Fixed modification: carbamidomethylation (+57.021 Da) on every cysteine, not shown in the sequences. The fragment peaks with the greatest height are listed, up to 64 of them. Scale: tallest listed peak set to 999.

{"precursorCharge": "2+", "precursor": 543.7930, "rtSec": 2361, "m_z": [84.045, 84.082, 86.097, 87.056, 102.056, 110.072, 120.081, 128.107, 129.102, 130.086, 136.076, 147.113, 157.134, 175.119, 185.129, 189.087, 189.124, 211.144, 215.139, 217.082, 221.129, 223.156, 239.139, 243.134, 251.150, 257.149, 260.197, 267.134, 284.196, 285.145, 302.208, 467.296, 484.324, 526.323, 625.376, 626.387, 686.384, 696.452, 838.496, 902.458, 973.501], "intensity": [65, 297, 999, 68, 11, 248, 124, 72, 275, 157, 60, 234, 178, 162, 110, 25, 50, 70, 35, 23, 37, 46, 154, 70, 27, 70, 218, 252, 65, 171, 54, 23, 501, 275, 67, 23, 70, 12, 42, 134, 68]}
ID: IASESDPLVR (0.99)
Modified residues: none; Chemical formula: C46H79N13O17; Calculated monoisotopic mass: 1085.5717 Da; Error: -0.2 ppm; Cleavages seen: 5 of 9; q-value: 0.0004; Protein's organism: Arabidopsis thaliana; Neutral mass: 1085.571 Da; Residues the ladder does not order: S3-E4, S5-D6, P7-V9
Peak identities: y1 = 175.119, y4 = 484.324, y6 = 686.384, y8 = 902.458, y9 = 973.501, b2 = 185.129, y4-NH3 = 467.296, a2 = 157.134, immonium E-H2O = 84.045, immonium L/I = 86.097, immonium E = 102.056

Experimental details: Taxon: Arabidopsis thaliana. Sample conditions: strain: Col-0; material: roots; treatment: naphthyl acetic acid; dose: 5 µM; time: 3 days after treatment (17 days growth); medium: 0.3x Murashige and Skoog, 1% sucrose, liquid; extract: anti-GFP co-immunoprecipitation of crosslinked microsomes. Cleavage enzyme: trypsin. Note that the instrument was Q Exactive.